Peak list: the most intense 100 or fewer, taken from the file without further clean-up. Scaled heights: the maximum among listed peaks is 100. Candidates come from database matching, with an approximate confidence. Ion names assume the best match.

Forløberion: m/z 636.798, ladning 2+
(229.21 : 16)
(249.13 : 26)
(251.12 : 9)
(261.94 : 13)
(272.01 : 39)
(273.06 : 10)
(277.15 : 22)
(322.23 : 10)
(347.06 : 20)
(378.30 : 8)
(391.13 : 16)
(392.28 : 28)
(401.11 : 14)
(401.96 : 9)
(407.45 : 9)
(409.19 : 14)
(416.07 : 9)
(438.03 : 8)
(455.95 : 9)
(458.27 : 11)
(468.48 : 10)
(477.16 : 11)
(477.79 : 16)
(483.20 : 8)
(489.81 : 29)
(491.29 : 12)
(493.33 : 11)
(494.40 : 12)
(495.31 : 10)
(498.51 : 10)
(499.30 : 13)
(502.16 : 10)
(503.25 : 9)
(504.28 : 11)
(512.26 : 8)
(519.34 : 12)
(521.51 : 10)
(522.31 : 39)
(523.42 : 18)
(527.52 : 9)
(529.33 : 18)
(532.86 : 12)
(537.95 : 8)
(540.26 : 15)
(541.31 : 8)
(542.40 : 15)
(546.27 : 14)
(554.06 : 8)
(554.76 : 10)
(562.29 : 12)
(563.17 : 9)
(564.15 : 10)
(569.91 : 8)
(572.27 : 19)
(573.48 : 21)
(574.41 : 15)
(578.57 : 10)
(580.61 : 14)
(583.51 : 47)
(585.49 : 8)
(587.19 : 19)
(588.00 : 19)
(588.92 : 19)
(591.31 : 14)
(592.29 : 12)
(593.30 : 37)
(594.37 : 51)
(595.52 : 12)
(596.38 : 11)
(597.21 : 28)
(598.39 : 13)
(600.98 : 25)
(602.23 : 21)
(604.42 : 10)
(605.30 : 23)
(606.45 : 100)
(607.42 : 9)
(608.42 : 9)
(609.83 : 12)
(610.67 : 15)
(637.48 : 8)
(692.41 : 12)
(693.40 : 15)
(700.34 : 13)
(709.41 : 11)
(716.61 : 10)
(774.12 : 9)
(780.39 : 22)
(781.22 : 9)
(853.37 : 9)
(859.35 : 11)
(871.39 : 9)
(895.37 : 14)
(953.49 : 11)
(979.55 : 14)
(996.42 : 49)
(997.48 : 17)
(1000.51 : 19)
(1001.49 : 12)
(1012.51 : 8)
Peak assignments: [(391.13, "y3 +ESR"), (562.29, "y4 +K[Carbamyl]"), (709.41, "y5 +M[Oxidation]"), (780.39, "y6 +A"), (895.37, "y7 +D"), (996.42, "y8 +T"), (277.15, "b2 +YL"), (378.30, "b3 +T"), (493.33, "b4 +D"), (564.15, "b5 +A"), (249.13, "a2"), (781.22, "y6 13C"), (997.48, "y8 13C")]
Peptide call: YLTDAM[Oxidation]K[Carbamyl]ESR
Match confidence: 90%
Modified residues: oxidation on M6 and carbamylation on K7; Matched intensity: 14%; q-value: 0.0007; Precursor neutral mass: 1271.581 Da; Order not shown by the fragments: Y1-L2, E8-R10

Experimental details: Species in the dataset: Triticum aestivum and [Pennisetum] glaucum subsp. monodii. The sample: extract: total protein, SDS-PAGE pre-fractionated, in-gel tryptic digest. Digestion: trypsin. Instrument: LTQ Orbitrap Elite, CID. Fragment m/z values are accurate only to about 0.5.